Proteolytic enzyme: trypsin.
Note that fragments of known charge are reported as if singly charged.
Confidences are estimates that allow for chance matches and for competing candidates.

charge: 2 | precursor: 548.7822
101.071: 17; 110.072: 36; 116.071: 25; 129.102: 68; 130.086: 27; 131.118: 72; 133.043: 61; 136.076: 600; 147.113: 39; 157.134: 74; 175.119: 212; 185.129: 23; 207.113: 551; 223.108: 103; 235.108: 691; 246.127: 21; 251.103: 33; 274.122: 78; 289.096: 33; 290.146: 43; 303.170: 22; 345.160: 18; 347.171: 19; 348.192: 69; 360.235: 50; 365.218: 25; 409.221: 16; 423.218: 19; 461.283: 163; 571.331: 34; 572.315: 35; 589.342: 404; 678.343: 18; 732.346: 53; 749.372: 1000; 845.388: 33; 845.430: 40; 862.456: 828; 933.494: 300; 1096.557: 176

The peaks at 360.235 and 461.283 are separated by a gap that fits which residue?
Observed 101.048, residue mass 101.048, matched to threonine (T).

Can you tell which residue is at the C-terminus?
Arginine, R.

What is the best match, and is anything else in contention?
YALC(+57.02)QTK(+57.02)R
Probability correct: 0.90
Alternatives: none

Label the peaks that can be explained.
y5 at 749.372 | y6 at 862.456 | b2 at 235.108 | immonium Y at 136.076 | a2 at 207.113 | y4 at 589.342 | y7 at 933.494 | y1 at 175.119 | parent at 1096.557 | y3 at 461.283 | internal-LC(+57.02) at 274.122 | internal-AL-CO at 157.134 | b3 at 348.192 | immonium C(cam) at 133.043 | y5-NH3 at 732.346 | y2 at 360.235 | y6-NH3 at 845.430 | y4-NH3 at 572.315 | y4-H2O at 571.331 | internal-C(+57.02)Q at 289.096 | internal-AL at 185.129 | internal-LC(+57.02)-CO at 246.127 | y6-NH3++ at 423.218 | internal-ALC(+57.02) at 345.160 | immonium Q at 101.071